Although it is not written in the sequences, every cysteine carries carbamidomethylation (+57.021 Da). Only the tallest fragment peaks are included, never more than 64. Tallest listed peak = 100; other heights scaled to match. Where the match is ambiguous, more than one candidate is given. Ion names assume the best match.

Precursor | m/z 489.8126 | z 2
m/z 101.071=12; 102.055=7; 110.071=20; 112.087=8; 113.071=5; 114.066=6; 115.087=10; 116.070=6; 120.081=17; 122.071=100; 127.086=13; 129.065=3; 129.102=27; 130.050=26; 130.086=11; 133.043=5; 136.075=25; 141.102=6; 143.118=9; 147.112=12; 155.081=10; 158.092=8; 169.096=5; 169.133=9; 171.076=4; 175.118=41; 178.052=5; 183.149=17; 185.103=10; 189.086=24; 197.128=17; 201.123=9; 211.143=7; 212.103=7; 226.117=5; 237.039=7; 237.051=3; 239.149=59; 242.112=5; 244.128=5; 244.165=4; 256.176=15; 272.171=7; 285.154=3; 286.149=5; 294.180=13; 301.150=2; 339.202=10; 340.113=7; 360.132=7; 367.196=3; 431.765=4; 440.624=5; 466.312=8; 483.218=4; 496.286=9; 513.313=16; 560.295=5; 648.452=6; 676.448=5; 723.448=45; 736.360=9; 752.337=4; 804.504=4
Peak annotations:
- y1, 175.118
- y4, 513.313
- y6, 723.448
- b2, 256.176
- b4, 466.312
- b6, 676.448
- b7, 804.504
- y1-NH3, 158.092
- y2-NH3, 286.149
- y4-NH3, 496.286
- y7-NH3++, 431.765
- b2-NH3, 239.149
- a6, 648.452
- PLQ internal, 339.202
- Imm-Q, 101.071
- Imm-R-NH3, 112.087
Proposed sequence: VRPLPLQR
How sure: 95%
PTMs: none
Calculated monoisotopic mass: 977.6134 Da
Error: -2.8 ppm
Matched intensity: 33%
Backbone bonds with an ion: 4 of 7
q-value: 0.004
Protein match: Complement factor D (Cfd, P32038)
Position in protein: 131-138
Precursor neutral mass: 977.611 Da
Termini: one end was not made by the enzyme

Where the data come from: Sample from Rattus norvegicus. Conditions of this sample: method: nanoLC-MS/MS, data-dependent acquisition, label-free. Cleaved with trypsin.